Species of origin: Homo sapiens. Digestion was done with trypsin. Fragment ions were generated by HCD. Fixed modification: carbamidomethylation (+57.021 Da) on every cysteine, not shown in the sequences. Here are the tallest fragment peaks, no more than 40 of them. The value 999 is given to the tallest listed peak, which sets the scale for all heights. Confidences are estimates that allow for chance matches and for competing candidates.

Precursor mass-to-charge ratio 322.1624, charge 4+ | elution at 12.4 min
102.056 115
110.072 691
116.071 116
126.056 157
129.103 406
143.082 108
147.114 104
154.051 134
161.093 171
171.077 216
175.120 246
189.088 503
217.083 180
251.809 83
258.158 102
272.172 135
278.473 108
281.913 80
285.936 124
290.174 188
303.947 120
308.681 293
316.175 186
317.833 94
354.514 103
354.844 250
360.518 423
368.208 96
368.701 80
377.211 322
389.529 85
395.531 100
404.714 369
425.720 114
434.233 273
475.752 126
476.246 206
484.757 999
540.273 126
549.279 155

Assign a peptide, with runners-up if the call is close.
TSETNHTSRPR, 0.99

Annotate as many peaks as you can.
immonium E = 102.056, immonium H = 110.072, a2 = 161.093, b2-H2O = 171.077, y1 = 175.120, b2 = 189.088, SE internal = 217.083, y6 3+ = 251.809, y4 2+ = 258.158, y2 = 272.172, y5 2+ = 308.681, y6-H2O 2+ = 368.208, y6-NH3 2+ = 368.701, y6 2+ = 377.211, y10 3+ = 395.531, y7-NH3 2+ = 425.720, y7 2+ = 434.233, y8-H2O 2+ = 475.752, y8-NH3 2+ = 476.246, y8 2+ = 484.757, y9-H2O 2+ = 540.273, y9 2+ = 549.279